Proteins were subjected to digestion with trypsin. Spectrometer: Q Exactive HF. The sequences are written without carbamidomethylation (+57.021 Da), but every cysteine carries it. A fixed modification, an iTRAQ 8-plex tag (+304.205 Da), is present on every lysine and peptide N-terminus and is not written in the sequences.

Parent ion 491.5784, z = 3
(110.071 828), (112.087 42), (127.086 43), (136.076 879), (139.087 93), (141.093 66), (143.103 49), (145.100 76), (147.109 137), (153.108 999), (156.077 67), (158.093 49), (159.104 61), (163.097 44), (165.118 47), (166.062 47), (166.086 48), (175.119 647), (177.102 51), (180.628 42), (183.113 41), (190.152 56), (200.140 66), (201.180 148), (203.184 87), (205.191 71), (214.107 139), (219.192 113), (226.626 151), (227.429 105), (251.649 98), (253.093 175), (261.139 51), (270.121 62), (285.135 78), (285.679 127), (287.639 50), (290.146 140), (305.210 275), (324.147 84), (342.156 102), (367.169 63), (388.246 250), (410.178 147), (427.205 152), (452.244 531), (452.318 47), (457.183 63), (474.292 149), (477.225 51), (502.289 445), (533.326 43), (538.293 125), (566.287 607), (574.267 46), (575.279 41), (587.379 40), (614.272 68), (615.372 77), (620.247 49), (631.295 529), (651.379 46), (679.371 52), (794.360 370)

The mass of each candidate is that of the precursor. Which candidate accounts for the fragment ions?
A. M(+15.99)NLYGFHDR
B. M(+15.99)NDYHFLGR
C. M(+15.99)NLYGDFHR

Answer: A
Matched fragment ions of the b and y series: 11 for A, 3 for B and 8 for C.

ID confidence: 99%
Fragment ions: imm(H) = 110.071, imm(R-NH3) = 112.087, imm(Y) = 136.076, y1-NH3 = 158.093, y1 = 175.119, y3++ = 214.107, int. HD = 253.093, int. FH = 285.135, y4++ = 287.639, y2 = 290.146, int. GFH = 342.156, y3-NH3 = 410.178, y3 = 427.205, b1 = 452.244, int. GFHD = 457.183, b2-CH4SO = 502.289, a2 = 538.293, b2 = 566.287, y4 = 574.267, y5-NH3 = 614.272, y5 = 631.295, a3 = 651.379, b3 = 679.371, y6 = 794.360